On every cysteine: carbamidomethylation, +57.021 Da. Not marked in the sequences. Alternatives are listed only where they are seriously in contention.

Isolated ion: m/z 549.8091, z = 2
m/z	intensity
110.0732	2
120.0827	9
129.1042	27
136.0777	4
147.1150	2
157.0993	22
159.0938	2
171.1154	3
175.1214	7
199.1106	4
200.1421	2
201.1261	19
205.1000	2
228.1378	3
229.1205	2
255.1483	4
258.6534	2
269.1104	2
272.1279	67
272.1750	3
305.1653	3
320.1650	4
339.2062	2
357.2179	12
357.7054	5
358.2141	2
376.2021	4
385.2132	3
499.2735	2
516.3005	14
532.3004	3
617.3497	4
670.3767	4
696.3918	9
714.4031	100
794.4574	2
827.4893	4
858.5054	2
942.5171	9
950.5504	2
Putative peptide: GVDIPTPFPR
ID confidence: 99%
Calculated monoisotopic mass: 1097.5869 Da; Precursor error: +15.2 ppm; Backbone bonds with an ion: 7 of 9; Species: Brochothrix thermosphacta; Observed mass: 1097.604 Da; Residues whose order the peaks leave open: G1-V2, P7-F8
Annotation: 175.1214 y1 | 272.1750 y2 | 516.3005 y4 | 617.3497 y5 | 714.4031 y6 | 357.7054 y6^2 | 827.4893 y7 | 942.5171 y8 | 157.0993 b2 | 272.1279 b3 | 385.2132 b4 | 255.1483 y2-NH3 | 499.2735 y4-NH3 | 696.3918 y6-H2O | 129.1042 a2 | 357.2179 a4 | 171.1154 int(PT-CO) | 199.1106 int(PT) | 201.1261 int(DI-CO) | 229.1205 int(DI) | 120.0827 imm. F

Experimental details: Recorded for this sample: material: bacterial cells; medium: meat simulation medium; time: exponential growth phase. Enzyme used for proteolysis: trypsin. Instrument used: Q Exactive HF-X. Fragmentation used: HCD.